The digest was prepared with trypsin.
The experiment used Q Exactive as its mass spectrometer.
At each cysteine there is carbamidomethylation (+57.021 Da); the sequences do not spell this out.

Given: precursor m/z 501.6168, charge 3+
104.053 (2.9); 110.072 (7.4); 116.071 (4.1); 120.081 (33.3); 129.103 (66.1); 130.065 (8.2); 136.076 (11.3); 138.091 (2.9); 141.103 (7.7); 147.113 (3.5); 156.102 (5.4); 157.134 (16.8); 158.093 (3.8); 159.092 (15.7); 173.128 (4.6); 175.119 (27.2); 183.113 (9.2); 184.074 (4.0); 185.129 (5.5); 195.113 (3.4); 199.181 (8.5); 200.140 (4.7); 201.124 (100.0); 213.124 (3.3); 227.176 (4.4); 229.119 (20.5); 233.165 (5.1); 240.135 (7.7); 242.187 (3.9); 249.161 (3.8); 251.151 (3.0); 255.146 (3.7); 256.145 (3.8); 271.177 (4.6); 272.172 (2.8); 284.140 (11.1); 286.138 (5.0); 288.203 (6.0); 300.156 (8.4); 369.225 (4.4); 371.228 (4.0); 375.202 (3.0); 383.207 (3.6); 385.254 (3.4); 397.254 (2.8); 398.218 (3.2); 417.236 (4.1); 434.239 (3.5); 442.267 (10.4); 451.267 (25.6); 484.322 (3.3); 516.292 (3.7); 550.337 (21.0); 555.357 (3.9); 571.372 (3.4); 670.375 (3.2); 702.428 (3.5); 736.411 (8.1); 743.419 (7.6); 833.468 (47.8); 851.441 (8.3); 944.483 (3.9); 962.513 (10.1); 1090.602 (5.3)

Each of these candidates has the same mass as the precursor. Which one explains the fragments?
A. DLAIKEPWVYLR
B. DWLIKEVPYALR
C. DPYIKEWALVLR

Answer: A, DLAIKEPWVYLR. The counts of b and y ions that match are 12 for A, 2 for B and 2 for C.

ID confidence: near certain
Ions assigned:
136.076	immonium Y
157.134	internal LA-CO
158.093	y_1-NH3
159.092	immonium W
175.119	y_1
185.129	internal LA
201.124	a_2
229.119	b_2
242.187	internal IK
256.145	internal PW-CO
271.177	y_2-NH3
284.140	internal PW
288.203	y_2
300.156	b_3
371.228	internal IKE
383.207	internal PWV
417.236	y_6^2
434.239	y_3-NH3
442.267	internal AIKE
451.267	y_3
550.337	y_4
670.375	b_6
736.411	y_5
833.468	y_6
962.513	y_7
1090.602	y_8